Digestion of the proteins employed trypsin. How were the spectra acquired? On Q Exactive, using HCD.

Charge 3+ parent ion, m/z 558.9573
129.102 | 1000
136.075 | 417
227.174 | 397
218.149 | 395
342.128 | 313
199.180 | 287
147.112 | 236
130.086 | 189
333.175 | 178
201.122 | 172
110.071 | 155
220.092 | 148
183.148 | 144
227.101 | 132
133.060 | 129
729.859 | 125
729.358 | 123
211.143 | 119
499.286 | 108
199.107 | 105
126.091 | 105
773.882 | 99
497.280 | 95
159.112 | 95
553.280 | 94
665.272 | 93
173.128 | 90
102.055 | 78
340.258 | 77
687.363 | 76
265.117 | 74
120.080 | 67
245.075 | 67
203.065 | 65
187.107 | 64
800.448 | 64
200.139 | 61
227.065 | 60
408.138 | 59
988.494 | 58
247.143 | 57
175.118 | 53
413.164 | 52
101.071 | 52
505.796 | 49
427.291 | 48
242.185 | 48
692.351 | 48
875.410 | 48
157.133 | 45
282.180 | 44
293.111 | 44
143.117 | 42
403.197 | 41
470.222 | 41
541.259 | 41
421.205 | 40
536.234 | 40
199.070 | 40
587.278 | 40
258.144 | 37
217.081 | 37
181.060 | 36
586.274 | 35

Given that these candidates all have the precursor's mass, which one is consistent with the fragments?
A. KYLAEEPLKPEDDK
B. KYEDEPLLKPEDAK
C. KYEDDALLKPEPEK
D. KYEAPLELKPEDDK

B
Matching the b and y ions to the spectrum gives 3 for A, 14 for B, 6 for C and 4 for D.

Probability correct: 0.99
Explained peaks:
m/z 147.112: y1
m/z 218.149: y2
m/z 333.175: y3
m/z 687.363: y6
m/z 800.448: y7
m/z 505.796: y9^2
m/z 692.351: y12^2
m/z 773.882: y13^2
m/z 421.205: b3
m/z 536.234: b4
m/z 665.272: b5
m/z 875.410: b7
m/z 988.494: b8
m/z 729.358: b12^2
m/z 129.102: y1-H2O
m/z 130.086: y1-NH3
m/z 200.139: y2-H2O
m/z 201.122: y2-NH3
m/z 541.259: y5-H2O
m/z 497.280: y9-NH3^2
m/z 403.197: b3-H2O
m/z 553.280: precursor-NH3^3
m/z 342.128: int DEP
m/z 408.138: int YED
m/z 413.164: int PEDA
m/z 470.222: int KPED
m/z 102.055: immonium E
m/z 136.075: immonium Y
m/z 729.859: b12^2 M+1